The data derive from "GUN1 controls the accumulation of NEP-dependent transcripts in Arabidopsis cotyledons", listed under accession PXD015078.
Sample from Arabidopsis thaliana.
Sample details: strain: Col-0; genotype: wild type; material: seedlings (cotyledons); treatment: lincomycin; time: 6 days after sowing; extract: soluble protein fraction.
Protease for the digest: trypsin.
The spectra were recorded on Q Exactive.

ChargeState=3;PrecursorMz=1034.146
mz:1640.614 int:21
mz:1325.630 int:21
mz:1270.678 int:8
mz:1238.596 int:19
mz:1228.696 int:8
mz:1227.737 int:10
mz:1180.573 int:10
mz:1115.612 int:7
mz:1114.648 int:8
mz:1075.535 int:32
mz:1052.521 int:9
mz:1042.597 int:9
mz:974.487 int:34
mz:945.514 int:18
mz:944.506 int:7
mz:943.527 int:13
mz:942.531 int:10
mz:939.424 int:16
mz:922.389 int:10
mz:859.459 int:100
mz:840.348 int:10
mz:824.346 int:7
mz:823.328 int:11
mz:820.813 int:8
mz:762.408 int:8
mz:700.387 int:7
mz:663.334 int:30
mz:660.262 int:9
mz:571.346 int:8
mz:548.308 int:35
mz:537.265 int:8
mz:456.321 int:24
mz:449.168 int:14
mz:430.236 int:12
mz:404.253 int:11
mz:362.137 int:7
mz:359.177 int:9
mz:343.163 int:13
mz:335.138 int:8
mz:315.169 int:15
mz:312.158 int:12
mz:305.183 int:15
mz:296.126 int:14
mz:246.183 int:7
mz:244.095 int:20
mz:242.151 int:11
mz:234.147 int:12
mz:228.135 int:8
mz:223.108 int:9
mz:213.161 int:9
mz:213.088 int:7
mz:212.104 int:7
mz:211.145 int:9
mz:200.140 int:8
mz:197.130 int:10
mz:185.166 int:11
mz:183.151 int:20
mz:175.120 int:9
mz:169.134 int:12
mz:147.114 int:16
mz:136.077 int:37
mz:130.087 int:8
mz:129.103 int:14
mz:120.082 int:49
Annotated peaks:
120.082 → imm. F
129.103 → y1-18
130.087 → y1-17
136.077 → imm. Y
147.114 → y1
169.134 → PV-28 internal
185.166 → VL-28 internal
197.130 → PV internal
213.088 → DP internal
213.161 → VL internal
234.147 → y2
242.151 → LQ internal
244.095 → b3
305.183 → y3
312.158 → DPV internal
315.169 → a4
335.138 → YGN internal
343.163 → b4
404.253 → y4
430.236 → y9^2+
449.168 → FADD internal
548.308 → y6
660.262 → b7-17
663.334 → y7
762.408 → y8
823.328 → b8-17
859.459 → y9
939.424 → b9
974.487 → y10
1052.521 → b10
1075.535 → y11
1180.573 → b11
1238.596 → y12
1325.630 → y13
ID: AGDVYGNYVLQFADDFSYTDPVDGSVASK
Estimated confidence: 99%
Formula: C139H198N32O49 | Theoretical neutral mass: 3099.3985 Da | Backbone bonds with an ion: 17 of 28 | Measured neutral mass: 3099.416 Da